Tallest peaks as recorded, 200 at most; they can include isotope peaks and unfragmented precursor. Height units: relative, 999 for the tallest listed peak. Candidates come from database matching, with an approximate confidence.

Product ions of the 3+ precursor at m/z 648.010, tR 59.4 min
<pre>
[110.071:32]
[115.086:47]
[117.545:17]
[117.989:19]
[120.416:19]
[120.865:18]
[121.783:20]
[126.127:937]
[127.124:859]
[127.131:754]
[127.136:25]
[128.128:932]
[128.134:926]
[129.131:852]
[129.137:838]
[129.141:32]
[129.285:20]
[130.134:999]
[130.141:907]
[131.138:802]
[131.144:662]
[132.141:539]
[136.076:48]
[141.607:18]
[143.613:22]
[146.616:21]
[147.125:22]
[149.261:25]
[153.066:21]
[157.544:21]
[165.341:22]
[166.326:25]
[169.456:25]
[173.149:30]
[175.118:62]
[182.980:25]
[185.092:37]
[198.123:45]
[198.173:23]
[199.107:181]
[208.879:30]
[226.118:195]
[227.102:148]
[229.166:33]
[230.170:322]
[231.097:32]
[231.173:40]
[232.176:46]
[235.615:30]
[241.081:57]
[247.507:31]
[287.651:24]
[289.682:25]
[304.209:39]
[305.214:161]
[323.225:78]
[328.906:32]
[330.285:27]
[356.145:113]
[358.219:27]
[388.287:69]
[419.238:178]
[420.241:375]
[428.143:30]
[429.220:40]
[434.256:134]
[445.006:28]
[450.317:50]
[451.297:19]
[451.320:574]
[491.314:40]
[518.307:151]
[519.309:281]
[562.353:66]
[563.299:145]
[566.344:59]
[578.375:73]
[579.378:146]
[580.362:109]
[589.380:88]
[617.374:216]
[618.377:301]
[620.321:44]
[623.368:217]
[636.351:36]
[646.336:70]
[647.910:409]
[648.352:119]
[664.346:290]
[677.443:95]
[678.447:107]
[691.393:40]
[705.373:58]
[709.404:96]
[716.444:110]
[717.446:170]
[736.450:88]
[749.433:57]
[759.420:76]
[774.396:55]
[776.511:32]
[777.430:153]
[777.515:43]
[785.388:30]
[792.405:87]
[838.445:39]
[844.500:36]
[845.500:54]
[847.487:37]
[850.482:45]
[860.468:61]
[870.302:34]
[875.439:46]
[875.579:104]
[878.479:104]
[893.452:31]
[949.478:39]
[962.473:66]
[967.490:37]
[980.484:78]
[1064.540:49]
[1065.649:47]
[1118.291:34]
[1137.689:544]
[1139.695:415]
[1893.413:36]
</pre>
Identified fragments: y1 (451.32), y2 (580.36), y3 (709.40), y4 (838.45), y5 (967.49), y6 (1064.54), b1 (434.26), b2 (563.30), b3 (664.35), b4 (777.43), b5 (878.48), y2-18 (562.35), y3-18 (691.39), y5-18 (949.48), b3-18 (646.34), b4-18 (759.42), b5-18 (860.47), a3 (636.35), a4 (749.43), a5 (850.48), int. PEE (356.15), cleaved tag (305.21), reporter ion (126.13), reporter ion (127.12), reporter ion (127.13), reporter ion (127.14), reporter ion (128.13), reporter ion (128.13), reporter ion (129.13), reporter ion (129.14), reporter ion (129.14), reporter ion (130.13), reporter ion (130.14), reporter ion (131.14), reporter ion (131.14), reporter ion (132.14)
Best match: (+304.21)-EETLTPEEEEK(+304.21) - 99%
Modified residues: a TMTpro tag on the N-terminus and a TMTpro tag on K11 | Molecular formula: C71[13C]14H138N14[15N]4O32 | Bond coverage: 10 of 10 | Protein: Protein FosB (Fosb, P13346) | Protein's organism: Mus musculus
Probable co-eluting peptide: (+304.21)-DVEGSTSPQIGDK(+304.21) (3+), giving b2 (519.31), y2 (566.34), y3 (623.37), b3 (648.35), b4 (705.37), y4 (736.45), b5 (792.41), b6 (893.45), b7 (980.48)

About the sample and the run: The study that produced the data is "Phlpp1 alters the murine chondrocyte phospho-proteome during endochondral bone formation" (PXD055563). Sample organism: Mus musculus. Sample conditions: material: chondrocytes; extract: total protein (unenriched); fraction: 05. Cleavage enzyme: trypsin. Measurements were performed with Orbitrap Fusion Lumos as the instrument.